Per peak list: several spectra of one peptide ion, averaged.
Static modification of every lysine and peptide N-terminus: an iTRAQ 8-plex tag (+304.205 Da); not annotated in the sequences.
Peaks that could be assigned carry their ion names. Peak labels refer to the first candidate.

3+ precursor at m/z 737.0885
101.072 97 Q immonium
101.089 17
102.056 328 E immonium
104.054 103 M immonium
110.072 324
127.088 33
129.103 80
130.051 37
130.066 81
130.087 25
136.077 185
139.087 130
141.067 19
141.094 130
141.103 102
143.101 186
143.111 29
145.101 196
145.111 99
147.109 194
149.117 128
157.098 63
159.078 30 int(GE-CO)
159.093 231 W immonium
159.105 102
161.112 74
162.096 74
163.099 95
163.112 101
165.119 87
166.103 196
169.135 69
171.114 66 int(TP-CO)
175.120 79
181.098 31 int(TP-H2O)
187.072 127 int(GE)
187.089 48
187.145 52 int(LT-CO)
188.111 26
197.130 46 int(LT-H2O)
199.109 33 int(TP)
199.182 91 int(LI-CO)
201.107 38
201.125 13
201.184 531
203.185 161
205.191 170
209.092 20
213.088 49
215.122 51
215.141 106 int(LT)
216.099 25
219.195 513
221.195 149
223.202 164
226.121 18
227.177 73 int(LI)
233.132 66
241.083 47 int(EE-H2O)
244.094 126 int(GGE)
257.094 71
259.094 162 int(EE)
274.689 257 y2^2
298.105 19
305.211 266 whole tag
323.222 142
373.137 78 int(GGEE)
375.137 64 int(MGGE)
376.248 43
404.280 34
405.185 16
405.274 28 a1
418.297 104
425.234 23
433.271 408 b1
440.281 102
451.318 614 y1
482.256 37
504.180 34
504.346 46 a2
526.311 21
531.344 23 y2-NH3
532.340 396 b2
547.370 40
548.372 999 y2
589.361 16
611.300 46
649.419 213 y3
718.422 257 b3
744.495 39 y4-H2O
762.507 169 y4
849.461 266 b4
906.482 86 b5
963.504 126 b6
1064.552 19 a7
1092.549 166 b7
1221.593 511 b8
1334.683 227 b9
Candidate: QVWMGGEELILTPK
Estimated probability: 0.99
Mods: only the fixed ones | Bonds covered: 13 of 13 | Order not fixed by the main ion series: none

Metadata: Species: Escherichia coli. Peptides were fragmented with HCD.